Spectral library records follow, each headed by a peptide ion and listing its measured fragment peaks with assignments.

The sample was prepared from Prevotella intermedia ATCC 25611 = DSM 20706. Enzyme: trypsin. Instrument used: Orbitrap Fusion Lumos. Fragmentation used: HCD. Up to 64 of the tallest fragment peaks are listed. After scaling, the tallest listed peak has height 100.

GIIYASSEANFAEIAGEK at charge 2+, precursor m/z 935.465
104.173/2, 129.102/5 <y1-H2O>, 136.075/17 <imm Y>, 143.117/5 <a2>, 147.112/5 <y1>, 171.112/7 <b2>, 178.245/9, 197.128/3, 201.086/3, 204.134/6
207.112/3, 228.134/3, 235.107/5, 239.175/3, 242.149/4 <internal-IAG>, 244.165/9, 249.159/7, 258.144/3 <y2-H2O>, 270.108/3, 277.154/9
284.197/19 <b3>, 292.129/14, 310.212/22, 333.177/6 <y3>, 348.192/2 <internal-IYA>, 377.219/6, 381.286/13, 398.203/5, 404.214/13 <y4>, 409.281/44
416.214/63, 427.199/3, 442.230/7, 511.286/2, 517.299/9 <y5>, 522.365/7, 529.298/21, 628.368/4, 646.338/4 <y6>, 647.343/4
717.376/6 <y7>, 750.331/3, 864.448/4 <y8>, 865.450/4 <y8 isotope>, 897.396/3, 937.573/100, 978.491/4 <y9>, 979.495/7, 1049.529/5 <y10>, 1050.532/11
1060.457/3, 1061.466/4, 1140.562/3, 1178.578/3 <y11>, 1179.569/4, 1265.600/4 <y12>, 1266.606/7, 1304.631/3, 1352.635/6 <y13>, 1353.636/18 <b13>
1406.669/3, 1423.673/4 <y14>, 1424.677/12, 1587.740/6
Estimated confidence: confident, 99%

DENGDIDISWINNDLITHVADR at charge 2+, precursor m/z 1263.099
159.091/8 <imm W>, 172.072/11 <internal-NG>, 175.119/30 <y1>, 178.237/10, 178.248/13, 217.082/6 <a2>, 229.118/8 <internal-DI>, 245.077/18 <b2>, 287.099/18 <internal-NGD>, 290.146/8 <y2>
359.120/10 <b3>, 361.183/39 <y3>, 391.203/6, 399.114/6 <b4-NH3>, 401.167/7 <internal-GDID>, 416.141/10 <b4>, 460.251/29 <y4>, 480.173/6, 496.131/9, 497.199/6
498.185/7, 513.158/11 <b5-H2O>, 514.142/19 <b5-NH3>, 515.210/19, 531.169/45 <b5>, 597.309/42 <y5>, 599.233/9, 627.228/10 <b6-NH3>, 644.253/18 <b6>, 698.358/78 <y6>
741.268/13 <b7-H2O>, 742.256/15 <b7-NH3>, 759.280/27 <b7>, 811.443/31 <y7>, 854.350/6 <b8-H2O>, 855.339/6 <b8-NH3>, 872.365/12 <b8>, 884.468/5, 924.525/40 <y8>, 941.384/7 <b9-H2O>
941.972/5, 959.395/7 <b9>, 1039.550/21 <y9>, 1093.529/7, 1141.557/6, 1153.596/22 <y10>, 1206.616/6, 1250.617/14 <y11-NH3>, 1254.593/8 <precursor-NH3++>, 1267.639/100 <y11>
1363.700/10 <y12-NH3>, 1380.723/63 <y12>, 1393.699/5, 1480.720/5, 1549.777/9 <y13-NH3>, 1566.802/44 <y13>, 1635.842/5, 1636.805/10 <y14-NH3>, 1653.834/91 <y14>, 1766.921/12 <y15>
1767.920/15 <y15 isotope>, 1864.927/6 <y16-NH3>, 1881.948/18 <y16>, 1882.945/23 <y16 isotope>
Estimated confidence: confident, 99%

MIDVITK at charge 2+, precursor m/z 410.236
72.080/5 <imm V>, 74.060/2 <imm T>, 78.063/2, 79.611/1, 84.044/2, 84.080/11 <imm K-NH3>, 86.096/30 <imm L/I>, 88.039/2 <imm D>, 91.938/2, 98.186/2
104.053/62 <imm M>, 110.071/5, 117.717/2, 120.081/2, 129.102/16 <y1-H2O>, 130.086/6 <y1-NH3>, 136.075/2, 143.118/3, 147.113/15 <y1>, 169.133/7
172.115/42, 175.119/5, 178.239/3, 178.247/3, 185.165/2 <internal-VI-CO>, 187.107/6 <internal-DV-CO>, 197.128/1 <internal-IT-H2O>, 200.110/2, 213.160/2 <internal-VI>, 215.103/17 <internal-DV>
215.139/8 <internal-IT>, 217.125/3, 217.137/100 <a2>, 217.149/3, 229.118/5 <internal-ID>, 230.150/13 <y2-H2O>, 235.144/2, 245.132/5 <b2>, 248.161/55 <y2>, 265.022/2
269.172/2, 279.100/2, 300.192/3, 323.245/3, 328.187/23 <internal-IDV>, 341.255/5, 347.066/2, 360.159/6 <b3>, 361.245/17 <y3>, 401.237/2
413.278/2, 429.236/6 <internal-DVIT>, 431.797/2, 441.271/2 <internal-IDVI>, 460.313/12 <y4>, 460.497/2, 499.514/2, 542.315/2, 557.328/3 <y5-H2O>, 575.341/41 <y5>
688.425/18 <y6>, 807.656/2
Estimated confidence: confident, 99%

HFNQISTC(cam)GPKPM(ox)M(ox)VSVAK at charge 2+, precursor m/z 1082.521
110.034/6, 110.071/36 <imm H>, 111.744/5, 112.596/7, 118.057/6, 119.881/6, 122.559/6, 127.025/7, 129.102/8 <y1-H2O>, 130.795/6
147.113/10 <y1>, 166.594/8, 166.887/8, 178.237/17, 178.247/38, 189.090/8, 218.149/14 <y2>, 253.745/9, 257.140/60 <a2>, 258.536/10
285.135/100 <b2>, 317.219/11 <y3>, 321.452/8, 328.133/11, 381.167/46 <b3-H2O>, 399.177/16 <b3>, 404.251/34 <y4>, 416.203/20, 440.362/9, 499.238/12 <a4>
527.237/61 <b4>, 612.328/25 <a5>, 623.295/19 <b5-NH3>, 640.320/70 <b5>, 666.430/10, 709.353/13, 727.349/14 <b6>, 766.446/34, 810.389/13 <b7-H2O>, 830.442/30 <y8-CH4SO>
876.762/12, 894.437/12 <y8>, 909.950/10, 940.961/14, 950.000/18, 988.436/16 <b8>, 991.587/11, 1006.015/14, 1010.013/18, 1018.522/72
1041.519/16, 1046.467/11, 1048.615/13, 1050.521/91 <precursor-CH4SO++>, 1057.491/13, 1270.600/28 <b11>, 1373.694/12 <y13-CH4SO>, 1396.721/34, 1460.720/30 <y14-CH4SO>, 1524.722/19 <y14>
1587.078/12, 1859.971/11
Estimated confidence: confident, 99%